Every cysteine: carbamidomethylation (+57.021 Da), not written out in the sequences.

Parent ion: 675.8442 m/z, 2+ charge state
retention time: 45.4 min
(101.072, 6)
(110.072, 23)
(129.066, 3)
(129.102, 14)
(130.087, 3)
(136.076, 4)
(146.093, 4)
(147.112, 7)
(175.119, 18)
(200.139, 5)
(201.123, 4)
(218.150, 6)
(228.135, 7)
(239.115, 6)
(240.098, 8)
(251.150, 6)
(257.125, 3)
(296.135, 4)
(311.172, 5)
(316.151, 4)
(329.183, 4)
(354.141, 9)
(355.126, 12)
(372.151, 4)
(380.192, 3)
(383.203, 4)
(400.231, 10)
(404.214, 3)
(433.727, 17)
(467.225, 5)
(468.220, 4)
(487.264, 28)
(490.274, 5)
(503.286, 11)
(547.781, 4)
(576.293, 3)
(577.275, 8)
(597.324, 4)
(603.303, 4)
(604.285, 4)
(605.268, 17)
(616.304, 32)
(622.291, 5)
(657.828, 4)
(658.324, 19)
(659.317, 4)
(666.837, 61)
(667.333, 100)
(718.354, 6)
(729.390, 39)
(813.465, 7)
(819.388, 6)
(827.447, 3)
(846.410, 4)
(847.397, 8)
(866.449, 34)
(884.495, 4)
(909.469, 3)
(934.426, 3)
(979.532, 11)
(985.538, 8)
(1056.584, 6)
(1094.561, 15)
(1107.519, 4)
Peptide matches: {"QQDLHLESPQR": "99%"}
Calculated monoisotopic mass: 1349.6688 Da
Precursor mass error: +3.8 ppm
Share of listed intensity explained: 75%
Cleavages seen: 8 of 10
Source protein: Coiled-coil domain-containing protein 86 (CCDC86, Q9H6F5)
Protein positions: 95-105
Interpreted peaks:
(101.072, 6) <a1>
(110.072, 23) <imm(H)>
(129.066, 3) <unassigned>
(129.102, 14) <unassigned>
(130.087, 3) <unassigned>
(136.076, 4) <unassigned>
(146.093, 4) <unassigned>
(147.112, 7) <unassigned>
(175.119, 18) <y1>
(200.139, 5) <unassigned>
(201.123, 4) <unassigned>
(218.150, 6) <unassigned>
(228.135, 7) <unassigned>
(239.115, 6) <b2-18>
(240.098, 8) <b2-17>
(251.150, 6) <int LH>
(257.125, 3) <b2>
(296.135, 4) <unassigned>
(311.172, 5) <unassigned>
(316.151, 4) <unassigned>
(329.183, 4) <unassigned>
(354.141, 9) <b3-18>
(355.126, 12) <b3-17>
(372.151, 4) <b3>
(380.192, 3) <int HLE>
(383.203, 4) <y3-17>
(400.231, 10) <y3>
(404.214, 3) <unassigned>
(433.727, 17) <y7(2+)>
(467.225, 5) <b4-18>
(468.220, 4) <unassigned>
(487.264, 28) <y4>
(490.274, 5) <y8(2+)>
(503.286, 11) <unassigned>
(547.781, 4) <y9(2+)>
(576.293, 3) <unassigned>
(577.275, 8) <unassigned>
(597.324, 4) <unassigned>
(603.303, 4) <y10-17(2+)>
(604.285, 4) <b5-18>
(605.268, 17) <b5-17>
(616.304, 32) <y5>
(622.291, 5) <b5>
(657.828, 4) <unassigned>
(658.324, 19) <unassigned>
(659.317, 4) <unassigned>
(666.837, 61) <p-18(2+)>
(667.333, 100) <p-17(2+)>
(718.354, 6) <b6-17>
(729.390, 39) <y6>
(813.465, 7) <unassigned>
(819.388, 6) <unassigned>
(827.447, 3) <unassigned>
(846.410, 4) <b7-18>
(847.397, 8) <b7-17>
(866.449, 34) <y7>
(884.495, 4) <unassigned>
(909.469, 3) <unassigned>
(934.426, 3) <b8-17>
(979.532, 11) <y8>
(985.538, 8) <unassigned>
(1056.584, 6) <unassigned>
(1094.561, 15) <y9>
(1107.519, 4) <unassigned>

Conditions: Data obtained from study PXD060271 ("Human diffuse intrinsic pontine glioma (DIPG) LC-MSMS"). The sample under study is from Homo sapiens. Experimental condition: material: cells; extract: anti-Flag immunoprecipitation. Protein cleavage by trypsin. Acquired on Q Exactive HF with HCD.